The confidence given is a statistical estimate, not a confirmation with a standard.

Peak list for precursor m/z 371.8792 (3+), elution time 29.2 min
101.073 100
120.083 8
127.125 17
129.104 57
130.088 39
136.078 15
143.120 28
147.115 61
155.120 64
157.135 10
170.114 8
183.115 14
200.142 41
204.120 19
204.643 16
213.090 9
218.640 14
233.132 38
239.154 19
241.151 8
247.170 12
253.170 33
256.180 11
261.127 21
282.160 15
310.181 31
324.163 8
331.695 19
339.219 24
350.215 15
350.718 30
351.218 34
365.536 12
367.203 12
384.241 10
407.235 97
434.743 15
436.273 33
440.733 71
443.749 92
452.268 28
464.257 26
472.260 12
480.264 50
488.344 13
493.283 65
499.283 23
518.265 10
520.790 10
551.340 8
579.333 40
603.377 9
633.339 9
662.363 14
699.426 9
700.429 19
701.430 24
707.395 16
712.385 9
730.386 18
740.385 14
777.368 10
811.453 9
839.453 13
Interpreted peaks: y1+ +K 147.115, y2+ +Y 310.181, y3+ +P 407.235, y3++ 204.120, y5+ +PE 633.339, y6+ +P 730.386, y7++ +R 443.749, y8++ +V 493.283, b3+ +[+57.0215]-AVR 384.241, b4++ +P 241.151, b6+ +PE 707.395, y1-H2O+ 129.104, y1-NH3+ 130.088, y4-H2O+ 518.265, y7-H2O++ 434.743, a1+ 101.073, a2+ 200.142, internal PY-CO 233.132, internal VR 256.180, internal PY 261.127, internal PPE 324.163, internal RPP 351.218, internal RPPE 480.264, immonium Y 136.078
Proposed peptide: [+57.0215]-AVRPPEPYK, probability 0.90
PTMs: carbamidomethylation on the N-terminus
Molecular formula: C51H80N14O14
Precursor error: +16.1 ppm
Matched intensity: 53%
Measured neutral mass: 1112.616 Da
Residues the ladder does not order: P5-E6

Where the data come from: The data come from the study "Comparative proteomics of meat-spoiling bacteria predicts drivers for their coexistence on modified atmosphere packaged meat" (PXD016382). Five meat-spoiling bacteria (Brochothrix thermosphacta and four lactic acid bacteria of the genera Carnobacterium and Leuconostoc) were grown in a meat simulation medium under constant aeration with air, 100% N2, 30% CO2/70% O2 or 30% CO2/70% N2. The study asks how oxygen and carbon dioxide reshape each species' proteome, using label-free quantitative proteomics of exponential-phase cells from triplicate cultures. Experimental condition: material: bacterial cells; medium: meat simulation medium; time: exponential growth phase. Protein digestion was performed with trypsin. Fragmentation by HCD; spectra measured on Q Exactive HF-X.